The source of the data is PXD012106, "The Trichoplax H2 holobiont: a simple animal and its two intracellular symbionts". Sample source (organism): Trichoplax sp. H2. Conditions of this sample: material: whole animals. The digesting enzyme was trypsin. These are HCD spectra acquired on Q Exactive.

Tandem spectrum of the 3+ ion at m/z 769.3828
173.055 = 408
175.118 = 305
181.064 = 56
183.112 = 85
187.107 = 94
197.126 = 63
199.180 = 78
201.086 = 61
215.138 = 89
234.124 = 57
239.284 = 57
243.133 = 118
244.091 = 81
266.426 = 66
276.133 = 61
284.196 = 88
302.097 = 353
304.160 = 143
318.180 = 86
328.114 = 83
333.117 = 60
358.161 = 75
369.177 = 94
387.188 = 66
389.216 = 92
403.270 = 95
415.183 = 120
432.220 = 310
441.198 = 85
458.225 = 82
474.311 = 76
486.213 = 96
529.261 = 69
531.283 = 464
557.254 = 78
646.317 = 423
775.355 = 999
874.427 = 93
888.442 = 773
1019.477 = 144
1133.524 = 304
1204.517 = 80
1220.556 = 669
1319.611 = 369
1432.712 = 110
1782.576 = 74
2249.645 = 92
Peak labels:
175.118 y1
304.160 y2
432.220 y3
531.283 y4
646.317 y5
775.355 y6
888.442 y7
1019.477 y8
1133.524 y9
1220.556 y10
1319.611 y11
1432.712 y12
173.055 b2
302.097 b3
415.183 b4
486.213 b5
557.254 b6
874.427 b9
387.188 a4
458.225 a5
529.261 a6
187.107 internal-VS
215.138 internal-EL-CO
243.133 internal-EL
276.133 internal-AFG
284.196 internal-GLI
318.180 internal-FGL
358.161 internal-DEL
389.216 internal-AFGL
Rank 1: GDELAAFGLIVSNMLEDVQER - very strong, 99%
Monoisotopic mass: 2305.1260 Da
Precursor error: +0.2 ppm
Bonds covered: 17 of 20
From protein: Conserved oligomeric Golgi complex subunit 3 (TRIADDRAFT_24447, B3RUE2)
Protein positions: 450-470
Neutral mass: 2305.127 Da
Residues whose order the peaks leave open: G1-D2, F7-L9